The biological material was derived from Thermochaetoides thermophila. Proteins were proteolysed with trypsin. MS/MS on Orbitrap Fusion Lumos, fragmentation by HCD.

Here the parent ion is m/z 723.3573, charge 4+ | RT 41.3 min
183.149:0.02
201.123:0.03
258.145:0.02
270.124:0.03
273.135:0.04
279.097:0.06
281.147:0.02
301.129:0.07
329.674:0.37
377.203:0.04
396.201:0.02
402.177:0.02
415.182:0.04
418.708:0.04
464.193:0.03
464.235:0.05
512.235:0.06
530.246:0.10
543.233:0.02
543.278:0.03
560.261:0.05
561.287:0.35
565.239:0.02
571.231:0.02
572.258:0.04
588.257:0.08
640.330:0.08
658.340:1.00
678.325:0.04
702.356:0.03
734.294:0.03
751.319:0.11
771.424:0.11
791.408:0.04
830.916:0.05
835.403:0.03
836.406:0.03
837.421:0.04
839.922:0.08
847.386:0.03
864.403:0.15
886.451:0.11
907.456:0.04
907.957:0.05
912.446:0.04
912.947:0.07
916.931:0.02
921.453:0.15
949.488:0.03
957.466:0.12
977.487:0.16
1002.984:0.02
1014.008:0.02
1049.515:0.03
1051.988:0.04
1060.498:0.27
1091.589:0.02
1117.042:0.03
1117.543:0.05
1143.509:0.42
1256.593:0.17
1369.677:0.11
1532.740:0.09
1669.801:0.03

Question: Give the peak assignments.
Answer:
377.203	y3
464.235	y4
561.287	y5
281.147	y5²⁺
658.340	y6
329.674	y6²⁺
771.424	y7
886.451	y8
1049.515	y9
957.466	y16²⁺
1014.008	y17²⁺
588.257	b4
751.319	b5
864.403	b6
977.487	b7
839.922	b13²⁺
921.453	b14²⁺
1002.984	b15²⁺
1060.498	b16²⁺
1117.042	b17²⁺
258.145	y2-H2O
543.278	y5-H2O
640.330	y6-H2O
270.124	b2-H2O
830.916	b13-H2O²⁺
912.446	b14-H2O²⁺
912.947	b14-NH3²⁺
1051.988	b16-NH3²⁺
560.261	a4
836.406	a6
949.488	a7
273.135	internal-YH-CO
279.097	internal-YD
301.129	internal-YH
402.177	internal-TYH
415.182	internal-PSTE
464.193	internal-YHY
512.235	internal-PPSTE
565.239	internal-TYHY
702.356	internal-PYRPST
1117.543	b17²⁺ isotope

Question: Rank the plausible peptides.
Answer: WTYHYLLPYRPSTYYDLPPSTEK (secure)

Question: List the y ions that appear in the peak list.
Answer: y3, y4, y5, y6, y7, y8, y9, y16 and y17.